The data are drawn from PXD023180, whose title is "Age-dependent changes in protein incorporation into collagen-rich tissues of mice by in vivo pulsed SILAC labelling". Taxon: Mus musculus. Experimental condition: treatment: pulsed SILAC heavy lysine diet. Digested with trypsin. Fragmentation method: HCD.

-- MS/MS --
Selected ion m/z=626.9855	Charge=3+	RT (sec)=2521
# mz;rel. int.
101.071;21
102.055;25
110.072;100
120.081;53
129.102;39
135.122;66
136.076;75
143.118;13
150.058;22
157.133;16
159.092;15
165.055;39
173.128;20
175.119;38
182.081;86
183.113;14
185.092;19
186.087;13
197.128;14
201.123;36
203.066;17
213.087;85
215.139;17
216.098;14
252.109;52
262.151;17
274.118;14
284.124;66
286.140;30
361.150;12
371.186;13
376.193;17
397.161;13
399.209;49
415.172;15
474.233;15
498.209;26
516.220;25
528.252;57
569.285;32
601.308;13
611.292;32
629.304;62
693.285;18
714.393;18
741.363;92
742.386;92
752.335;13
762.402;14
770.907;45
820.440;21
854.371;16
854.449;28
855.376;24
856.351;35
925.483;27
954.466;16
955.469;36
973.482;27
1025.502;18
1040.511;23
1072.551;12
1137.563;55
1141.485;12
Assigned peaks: y1 +R = 175.119, y2 +S = 262.151, y3 +H = 399.209, y4 +E = 528.252, y6 +NV = 741.363, y6++ = 371.186, y7 +L = 854.449, y8 +A = 925.483, y9 +D = 1040.511, y10 +P = 1137.563, y10++ = 569.285, b2 +HN = 252.109, b3 +Y = 415.172, b4 +T = 516.220, b5 +L = 629.304, b6 +L = 742.386, b8 +PD = 954.466, b9 +A = 1025.502, b3-H2O = 397.161, b4-H2O = 498.209, b5-H2O = 611.292, a5 = 601.308, a6 = 714.393, int. PD-CO = 185.092, int. TL-H2O = 197.128, int. PD = 213.087, int. TL = 215.139, int. PDA = 284.124, immonium E = 102.055, immonium H = 110.072, immonium Y = 136.076
Top hit: HNYTLLPDALNVEHSR - 99%
Modified residues: none
Chemical formula: C82H127N25O26
Calculated mass: 1877.9384 Da
Mass error: -2.0 ppm
Matched intensity: 59%
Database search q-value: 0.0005
From protein: Nebulin (Neb, A0A571BF58)
Location: 1649-1664
Residues the ladder does not order: H1-N2, N11-V12